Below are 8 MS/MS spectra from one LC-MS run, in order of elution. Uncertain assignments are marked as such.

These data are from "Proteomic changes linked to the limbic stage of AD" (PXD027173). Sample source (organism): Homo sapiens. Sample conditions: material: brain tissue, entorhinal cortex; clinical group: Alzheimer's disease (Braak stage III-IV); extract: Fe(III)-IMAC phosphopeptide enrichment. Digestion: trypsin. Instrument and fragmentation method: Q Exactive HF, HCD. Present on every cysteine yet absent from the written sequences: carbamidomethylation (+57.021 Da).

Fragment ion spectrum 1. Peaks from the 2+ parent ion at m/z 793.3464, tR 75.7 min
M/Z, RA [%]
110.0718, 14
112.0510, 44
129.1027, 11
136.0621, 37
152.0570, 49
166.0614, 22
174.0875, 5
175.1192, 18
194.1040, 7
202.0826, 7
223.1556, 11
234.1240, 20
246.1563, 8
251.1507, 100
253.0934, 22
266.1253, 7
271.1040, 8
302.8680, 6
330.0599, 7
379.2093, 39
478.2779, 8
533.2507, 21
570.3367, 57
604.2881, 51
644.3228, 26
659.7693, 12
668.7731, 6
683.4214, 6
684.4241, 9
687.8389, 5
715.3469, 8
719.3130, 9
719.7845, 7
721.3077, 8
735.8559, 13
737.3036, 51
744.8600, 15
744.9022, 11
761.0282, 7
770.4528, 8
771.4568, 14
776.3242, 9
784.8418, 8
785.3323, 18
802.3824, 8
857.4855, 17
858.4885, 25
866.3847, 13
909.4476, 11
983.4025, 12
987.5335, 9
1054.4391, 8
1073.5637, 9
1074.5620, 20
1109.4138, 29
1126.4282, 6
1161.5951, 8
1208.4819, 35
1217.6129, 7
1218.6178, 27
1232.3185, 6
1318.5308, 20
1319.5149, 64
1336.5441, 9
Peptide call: NSS[Phospho]GSSESSLPNLAR (prob. 0.70); or NSSGS[Phospho]SESSLPNLAR (prob. 0.10); or NS[Phospho]SGSSESSLPNLAR (prob. 0.05)
Precursor neutral mass: 1584.678 Da
Identified fragments under the best match: y1 = 175.1192; y2 = 246.1563; y5 = 570.3367; y6 = 683.4214; y7 = 770.4528; y8 = 857.4855; y10 = 1073.5637; y12 = 1217.6129; b2 = 202.0826; b3-H3PO4 = 271.1040; a2 = 174.0875; p-NH3^2 = 784.8418

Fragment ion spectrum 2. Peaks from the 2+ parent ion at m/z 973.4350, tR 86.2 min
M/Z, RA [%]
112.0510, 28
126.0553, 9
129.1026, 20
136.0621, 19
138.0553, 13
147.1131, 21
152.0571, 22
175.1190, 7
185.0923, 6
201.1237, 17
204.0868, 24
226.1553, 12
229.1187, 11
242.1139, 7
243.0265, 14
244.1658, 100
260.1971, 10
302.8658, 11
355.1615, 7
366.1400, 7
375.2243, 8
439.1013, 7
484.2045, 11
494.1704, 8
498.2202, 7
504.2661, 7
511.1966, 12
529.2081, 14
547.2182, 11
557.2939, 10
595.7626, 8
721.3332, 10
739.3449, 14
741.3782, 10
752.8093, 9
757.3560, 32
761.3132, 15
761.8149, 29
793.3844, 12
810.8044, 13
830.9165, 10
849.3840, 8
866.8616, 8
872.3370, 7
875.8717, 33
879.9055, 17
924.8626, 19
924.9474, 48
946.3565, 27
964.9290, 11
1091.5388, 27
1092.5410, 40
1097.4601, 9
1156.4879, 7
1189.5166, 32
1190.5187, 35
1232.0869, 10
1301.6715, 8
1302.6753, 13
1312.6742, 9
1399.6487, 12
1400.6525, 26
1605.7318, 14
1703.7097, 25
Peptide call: MGPSSSPIPSPS[Phospho]PSPTDPK (prob. 0.55); or MGPSSSPIPS[Phospho]PSPSPTDPK (prob. 0.35)
Precursor neutral mass: 1944.855 Da
Identified fragments under the best match: y1 = 147.1131; y2 = 244.1658; y5 = 557.2939; y7 = 741.3782; y11 = 1189.5166; y13 = 1399.6487; b6 = 547.2182; b8 = 757.3560; y1-H2O = 129.1026; y2-H2O = 226.1553; y11-H3PO4 = 1091.5388; y13-H3PO4 = 1301.6715; b6-H2O = 529.2081; b8-H2O = 739.3449; p-NH3^2 = 964.9290; internal GPS = 242.1139; internal PSPTD = 498.2202; y11 M+1 = 1190.5187

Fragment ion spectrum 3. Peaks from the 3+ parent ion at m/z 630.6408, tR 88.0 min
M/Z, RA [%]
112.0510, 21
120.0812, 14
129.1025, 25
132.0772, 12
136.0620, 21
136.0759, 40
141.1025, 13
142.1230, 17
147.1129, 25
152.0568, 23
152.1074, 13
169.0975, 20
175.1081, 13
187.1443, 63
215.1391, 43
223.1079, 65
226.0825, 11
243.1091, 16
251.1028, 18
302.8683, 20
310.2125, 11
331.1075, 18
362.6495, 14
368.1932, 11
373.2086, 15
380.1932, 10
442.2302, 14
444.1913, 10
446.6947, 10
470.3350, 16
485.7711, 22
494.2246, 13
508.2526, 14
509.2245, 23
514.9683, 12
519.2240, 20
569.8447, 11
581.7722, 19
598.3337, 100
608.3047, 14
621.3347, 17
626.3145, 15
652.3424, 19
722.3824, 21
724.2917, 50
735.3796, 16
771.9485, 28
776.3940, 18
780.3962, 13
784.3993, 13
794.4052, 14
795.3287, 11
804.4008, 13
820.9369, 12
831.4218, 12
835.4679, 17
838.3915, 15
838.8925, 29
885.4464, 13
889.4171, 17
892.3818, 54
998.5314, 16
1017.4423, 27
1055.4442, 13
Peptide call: LTIQEHLYPAPSS[Phospho]PEK (prob. 0.95)
Chemical formula: C82H129N20O29P; Calculated monoisotopic mass: 1888.8972 Da; Error: +1.8 ppm; Precursor neutral mass: 1888.901 Da
Identified fragments: y1 = 147.1129; y3 = 373.2086; y6 = 724.2917; y6^2 = 362.6495; y7 = 795.3287; y8 = 892.3818; y8^2 = 446.6947; y9 = 1055.4442; y14^2 = 838.3915; b2 = 215.1391; b6 = 722.3824; b7 = 835.4679; b8 = 998.5314; y1-H2O = 129.1025; y4-H3PO4 = 442.2302; y6-H3PO4 = 626.3145; y8-H3PO4 = 794.4052; y9-H2O^2 = 519.2240; b3-H2O = 310.2125; a2 = 187.1443; internal EHL = 380.1932; internal IQEH = 508.2526; Y immonium = 136.0759; y14^2 M+1 = 838.8925

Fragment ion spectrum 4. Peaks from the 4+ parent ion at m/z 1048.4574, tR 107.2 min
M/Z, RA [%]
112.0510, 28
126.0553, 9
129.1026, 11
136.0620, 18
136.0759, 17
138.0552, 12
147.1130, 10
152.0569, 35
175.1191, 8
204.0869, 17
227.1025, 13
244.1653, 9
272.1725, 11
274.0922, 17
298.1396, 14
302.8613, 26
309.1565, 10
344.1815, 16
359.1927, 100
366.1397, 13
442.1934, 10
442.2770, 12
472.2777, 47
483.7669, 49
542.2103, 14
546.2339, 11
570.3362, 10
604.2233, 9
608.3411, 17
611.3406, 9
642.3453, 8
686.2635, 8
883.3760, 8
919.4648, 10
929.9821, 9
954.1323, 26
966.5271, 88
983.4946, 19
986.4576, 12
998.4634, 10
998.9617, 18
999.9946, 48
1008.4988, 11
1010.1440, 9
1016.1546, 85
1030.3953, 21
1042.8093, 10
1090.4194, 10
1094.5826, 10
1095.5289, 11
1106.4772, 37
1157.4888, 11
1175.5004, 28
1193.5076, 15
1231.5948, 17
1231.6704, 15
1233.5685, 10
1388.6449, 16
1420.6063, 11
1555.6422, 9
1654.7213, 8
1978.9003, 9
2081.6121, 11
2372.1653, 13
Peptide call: APT[Phospho]PVSASSEVSPESQEDSETPAEEDSGSEQPPNSVLPDK (prob. 0.50)
Precursor neutral mass: 4189.800 Da
Identified fragments: y1 = 147.1130; y3 = 359.1927; y4 = 472.2777; y9 = 966.5271; y9^2 = 483.7669; y10 = 1094.5826; y19^2 = 998.4634; b5 = 546.2339; b11 = 1106.4772; b12 = 1193.5076; y1-H2O = 129.1026; y19-NH3 = 1978.9003; b11-H3PO4 = 1008.4988; b12-H3PO4 = 1095.5289; b12-H2O = 1175.5004; internal PAE = 298.1396; internal PPN = 309.1565; internal PESQ = 442.1934; internal PAEED = 542.2103; internal PPNSVL = 608.3411; internal PESQED = 686.2635; y19^2 M+1 = 998.9617

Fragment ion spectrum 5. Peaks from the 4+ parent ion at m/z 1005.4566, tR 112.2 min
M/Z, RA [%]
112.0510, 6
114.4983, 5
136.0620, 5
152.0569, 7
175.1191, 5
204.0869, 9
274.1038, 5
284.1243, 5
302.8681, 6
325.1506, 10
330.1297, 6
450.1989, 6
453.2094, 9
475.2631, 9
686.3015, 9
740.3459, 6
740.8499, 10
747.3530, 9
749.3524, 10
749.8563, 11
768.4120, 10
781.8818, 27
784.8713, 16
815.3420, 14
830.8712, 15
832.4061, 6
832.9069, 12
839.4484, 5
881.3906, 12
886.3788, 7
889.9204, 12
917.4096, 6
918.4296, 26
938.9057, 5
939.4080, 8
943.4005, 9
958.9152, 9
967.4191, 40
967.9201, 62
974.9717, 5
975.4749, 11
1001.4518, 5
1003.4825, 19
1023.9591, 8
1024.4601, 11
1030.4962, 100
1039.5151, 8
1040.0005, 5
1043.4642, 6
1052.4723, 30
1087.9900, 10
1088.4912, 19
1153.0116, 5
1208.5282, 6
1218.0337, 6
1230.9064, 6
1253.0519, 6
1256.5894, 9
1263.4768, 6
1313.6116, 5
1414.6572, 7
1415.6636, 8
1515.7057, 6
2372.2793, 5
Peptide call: [Gln->pyro-Glu]-QAAAQPHTEIPEGTTAEEAGIGDTPS[Phospho]LEDEAAGHVTQAR (prob. 0.99)
Chemical formula: C164H257N48O68P; Calculated monoisotopic mass: 4017.7865 Da; Error: +2.7 ppm; Precursor neutral mass: 4017.797 Da
Identified fragments: y1 = 175.1191; y4 = 475.2631; y7 = 768.4120; y8 = 839.4484; y15^2 = 830.8712; y16^2 = 881.3906; y17^2 = 938.9057; y18^2 = 967.4191; y19^2 = 1023.9591; y20^2 = 1052.4723; y21^2 = 1087.9900; b4 = 325.1506; b5 = 453.2094; b9 = 917.4096; b10 = 1030.4962; b12 = 1256.5894; b13 = 1313.6116; b14 = 1414.6572; b15 = 1515.7057; y15-H3PO4^2 = 781.8818; y16-H3PO4^2 = 832.4061; y17-H3PO4^2 = 889.9204; y18-H3PO4^2 = 918.4296; y19-H3PO4^2 = 974.9717; y20-H3PO4^2 = 1003.4825; y20-H2O^2 = 1043.4642; y23-NH3^2 = 1208.5282; b9-H2O^2 = 450.1989; b15-H2O^2 = 749.3524; b16-H2O^2 = 784.8713; internal GDT = 274.1038; internal PEG = 284.1243; internal AEE = 330.1297; b15-H2O^2 M+1 = 749.8563; y16-H3PO4^2 M+1 = 832.9069; y17^2 M+1 = 939.4080; y18^2 M+1 = 967.9201; y19-H3PO4^2 M+1 = 975.4749; y19^2 M+1 = 1024.4601; y21^2 M+1 = 1088.4912; b14 M+1 = 1415.6636

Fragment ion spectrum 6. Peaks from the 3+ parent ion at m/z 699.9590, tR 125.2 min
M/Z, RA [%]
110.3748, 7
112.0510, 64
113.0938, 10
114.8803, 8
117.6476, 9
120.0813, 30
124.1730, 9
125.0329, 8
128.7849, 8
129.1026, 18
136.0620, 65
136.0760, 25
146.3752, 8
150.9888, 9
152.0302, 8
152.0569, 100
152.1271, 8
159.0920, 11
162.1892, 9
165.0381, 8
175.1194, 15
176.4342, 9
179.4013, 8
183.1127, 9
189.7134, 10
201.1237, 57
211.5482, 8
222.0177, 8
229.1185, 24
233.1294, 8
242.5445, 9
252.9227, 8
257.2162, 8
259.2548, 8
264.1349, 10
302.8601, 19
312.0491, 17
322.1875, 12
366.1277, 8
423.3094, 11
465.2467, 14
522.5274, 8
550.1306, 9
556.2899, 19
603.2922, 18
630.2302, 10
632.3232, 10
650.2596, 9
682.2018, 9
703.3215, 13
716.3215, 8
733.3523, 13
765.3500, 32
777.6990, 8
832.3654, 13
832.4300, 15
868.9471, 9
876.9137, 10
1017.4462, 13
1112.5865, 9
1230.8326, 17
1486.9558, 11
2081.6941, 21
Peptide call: DLSSS[Phospho]PPGPYGQEM[Oxidation]YAFR (prob. 0.60); or DLSS[Phospho]SPPGPYGQEM[Oxidation]YAFR (prob. 0.15); or DLS[Phospho]SSPPGPYGQEM[Oxidation]YAFR (prob. 0.10)
Precursor neutral mass: 2096.855 Da
Identified fragments under the best match: y1 = 175.1194; y2 = 322.1875; y4 = 556.2899; y5 = 703.3215; y6 = 832.3654; y8 = 1017.4462; y12^2 = 716.3215; b2 = 229.1185; a2 = 201.1237; F immonium = 120.0813; Y immonium = 136.0760

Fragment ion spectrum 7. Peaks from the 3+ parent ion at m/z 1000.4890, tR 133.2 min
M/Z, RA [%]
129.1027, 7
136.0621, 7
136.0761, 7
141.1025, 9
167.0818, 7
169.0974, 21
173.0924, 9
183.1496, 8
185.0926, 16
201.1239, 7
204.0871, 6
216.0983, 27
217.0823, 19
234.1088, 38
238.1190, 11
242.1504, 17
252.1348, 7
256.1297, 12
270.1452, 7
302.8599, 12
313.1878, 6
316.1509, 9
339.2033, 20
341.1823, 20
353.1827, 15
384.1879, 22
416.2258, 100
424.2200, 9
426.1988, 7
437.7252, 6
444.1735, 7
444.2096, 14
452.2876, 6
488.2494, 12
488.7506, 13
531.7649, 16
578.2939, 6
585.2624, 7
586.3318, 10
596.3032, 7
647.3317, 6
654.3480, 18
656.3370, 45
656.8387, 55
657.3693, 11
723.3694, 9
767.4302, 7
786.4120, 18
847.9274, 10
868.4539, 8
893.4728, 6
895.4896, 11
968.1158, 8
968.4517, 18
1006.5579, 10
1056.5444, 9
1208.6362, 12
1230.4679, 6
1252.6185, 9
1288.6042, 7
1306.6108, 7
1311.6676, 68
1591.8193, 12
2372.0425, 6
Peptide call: VEGGS[Phospho]PTLGLLGGSPSAQPGTGNVEAGIPSGR (prob. 0.70); or VEGGSPTLGLLGGS[Phospho]PSAQPGTGNVEAGIPSGR (prob. 0.10); or VEGGSPT[Phospho]LGLLGGSPSAQPGTGNVEAGIPSGR (prob. 0.10)
Precursor neutral mass: 2998.445 Da
Identified fragments under the best match: y4 = 416.2258; y6 = 586.3318; y7 = 657.3693; y8 = 786.4120; y11 = 1056.5444; y14 = 1311.6676; y14^2 = 656.3370; y18^2 = 847.9274; y9-NH3 = 868.4539; y14-H2O^2 = 647.3317; b8-H3PO4 = 723.3694; b10-H3PO4 = 893.4728; b11-H3PO4 = 1006.5579; a2 = 201.1239; internal GTG = 216.0983; internal PSA-H2O = 238.1190; internal AGI = 242.1504; internal PSA = 256.1297; internal AGIP = 339.2033; internal PSAQ = 384.1879; y14^2 M+1 = 656.8387

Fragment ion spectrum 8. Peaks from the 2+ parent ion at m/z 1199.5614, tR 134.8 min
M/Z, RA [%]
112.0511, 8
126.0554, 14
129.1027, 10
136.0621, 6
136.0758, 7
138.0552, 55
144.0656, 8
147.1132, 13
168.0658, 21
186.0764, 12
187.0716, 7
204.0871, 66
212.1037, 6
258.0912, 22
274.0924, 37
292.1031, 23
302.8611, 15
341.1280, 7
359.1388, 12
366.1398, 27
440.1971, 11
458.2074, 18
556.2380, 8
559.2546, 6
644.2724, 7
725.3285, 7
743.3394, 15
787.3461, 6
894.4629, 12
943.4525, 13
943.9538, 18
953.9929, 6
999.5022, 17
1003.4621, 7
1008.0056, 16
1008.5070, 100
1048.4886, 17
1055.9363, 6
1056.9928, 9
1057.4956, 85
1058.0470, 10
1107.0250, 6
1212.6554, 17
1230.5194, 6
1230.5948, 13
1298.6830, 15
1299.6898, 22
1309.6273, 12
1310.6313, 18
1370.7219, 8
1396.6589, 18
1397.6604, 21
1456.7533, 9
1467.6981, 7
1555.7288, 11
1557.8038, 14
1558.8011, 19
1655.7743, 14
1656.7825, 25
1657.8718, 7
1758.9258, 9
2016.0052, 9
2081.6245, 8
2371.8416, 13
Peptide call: GEVPCTVTSASPLEEATLS[Phospho]ELK (prob. 0.90)
Chemical formula: C98H165N24O41PS; Calculated monoisotopic mass: 2397.1022 Da; Error: +2.5 ppm; Precursor neutral mass: 2397.108 Da
Identified fragments: y1 = 147.1132; y4 = 556.2380; y11 = 1309.6273; y12 = 1396.6589; y13 = 1467.6981; y15 = 1655.7743; y19^2 = 1056.9928; b2 = 187.0716; b6 = 644.2724; b7 = 743.3394; y1-H2O = 129.1027; y12-H3PO4 = 1298.6830; y14-H3PO4 = 1456.7533; y15-H3PO4 = 1557.8038; y19-H3PO4^2 = 1008.0056; y19-NH3^2 = 1048.4886; b7-H2O = 725.3285; y12-H3PO4 M+1 = 1299.6898; y11 M+1 = 1310.6313; y12 M+1 = 1397.6604; y15-H3PO4 M+1 = 1558.8011; y15 M+1 = 1656.7825